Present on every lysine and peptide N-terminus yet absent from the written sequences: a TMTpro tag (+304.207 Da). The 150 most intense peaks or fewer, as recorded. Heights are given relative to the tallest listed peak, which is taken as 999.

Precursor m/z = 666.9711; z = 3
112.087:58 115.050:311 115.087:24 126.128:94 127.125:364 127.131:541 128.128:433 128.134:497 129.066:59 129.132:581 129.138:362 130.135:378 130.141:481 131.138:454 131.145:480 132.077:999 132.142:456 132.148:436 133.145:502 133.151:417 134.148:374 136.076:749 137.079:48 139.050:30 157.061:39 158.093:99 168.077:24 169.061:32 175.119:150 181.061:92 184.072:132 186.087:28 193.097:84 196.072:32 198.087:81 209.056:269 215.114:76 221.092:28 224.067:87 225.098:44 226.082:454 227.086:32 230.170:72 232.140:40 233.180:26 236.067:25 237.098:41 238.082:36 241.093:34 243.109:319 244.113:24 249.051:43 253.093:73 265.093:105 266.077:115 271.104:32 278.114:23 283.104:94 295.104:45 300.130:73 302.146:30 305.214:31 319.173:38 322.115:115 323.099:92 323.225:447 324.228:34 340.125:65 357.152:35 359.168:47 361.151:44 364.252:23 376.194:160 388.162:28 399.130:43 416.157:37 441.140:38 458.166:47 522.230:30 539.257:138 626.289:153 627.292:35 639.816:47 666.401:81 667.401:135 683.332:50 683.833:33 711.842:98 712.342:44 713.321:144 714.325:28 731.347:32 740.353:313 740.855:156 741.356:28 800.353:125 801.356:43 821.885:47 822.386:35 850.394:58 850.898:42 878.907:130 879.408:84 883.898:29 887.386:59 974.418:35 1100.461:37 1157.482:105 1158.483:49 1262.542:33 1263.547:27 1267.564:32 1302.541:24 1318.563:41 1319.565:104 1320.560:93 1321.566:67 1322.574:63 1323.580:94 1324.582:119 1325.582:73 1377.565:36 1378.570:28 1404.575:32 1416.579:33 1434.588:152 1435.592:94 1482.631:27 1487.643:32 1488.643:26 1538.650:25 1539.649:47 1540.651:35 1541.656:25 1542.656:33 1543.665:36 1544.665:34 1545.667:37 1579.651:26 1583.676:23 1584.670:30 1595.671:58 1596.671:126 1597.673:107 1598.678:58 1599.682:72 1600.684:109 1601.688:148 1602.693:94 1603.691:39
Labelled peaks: 112.09 is Imm-R-NH3; 126.13 is tag reporter; 127.13 is tag reporter; 127.13 is tag reporter; 128.13 is tag reporter; 128.13 is tag reporter; 129.13 is tag reporter; 129.14 is tag reporter; 130.14 is tag reporter; 130.14 is tag reporter; 131.14 is tag reporter; 131.15 is tag reporter; 132.14 is tag reporter; 132.15 is tag reporter; 133.15 is tag reporter; 133.15 is tag reporter; 134.15 is tag reporter; 136.08 is Imm-Y; 137.08 is Imm-Y+i; 158.09 is y(1)-NH3; 175.12 is y(1); 215.11 is y(2)-NH3; 232.14 is y(2); 243.11 is int(QGG); 244.11 is int(QGG)+i; 278.11 is int(GGY); 302.15 is y(3)-NH3; 305.21 is tag ion; 319.17 is y(3); 359.17 is y(4)-NH3; 376.19 is y(4); 522.23 is y(5)-NH3; 539.26 is y(5); 626.29 is y(6); 627.29 is y(6)+i; 713.32 is y(7); 714.33 is y(7)+i; 800.35 is y(8); 801.36 is y(8)+i; 887.39 is y(9); 974.42 is y(10); 1100.46 is y(12)-H2O; 1157.48 is y(13)-H2O; 1158.48 is y(13)-H2O+i; 1377.57 is y(15)-H2O; 1378.57 is y(15)-H2O+i; 1434.59 is y(16)-H2O; 1435.59 is y(16)-H2O+i
What it could be: {"NQGGYGGSSSSSSYGSGR": "99%"}
Formula: C74[13C]7H124N24[15N]2O33
Calculated monoisotopic mass: 1997.9000 Da
Share of listed intensity explained: 55%
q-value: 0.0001
Neutral mass: 1997.891 Da
Order not fixed by the main ion series: N1-S8

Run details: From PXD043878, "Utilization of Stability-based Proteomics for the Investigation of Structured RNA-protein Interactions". Sample source (organism): Homo sapiens. Sample conditions: strain: LNCaP; material: nuclear lysate. The protease here was trypsin. MS instrument: Orbitrap Exploris 480 | fragmentation: HCD.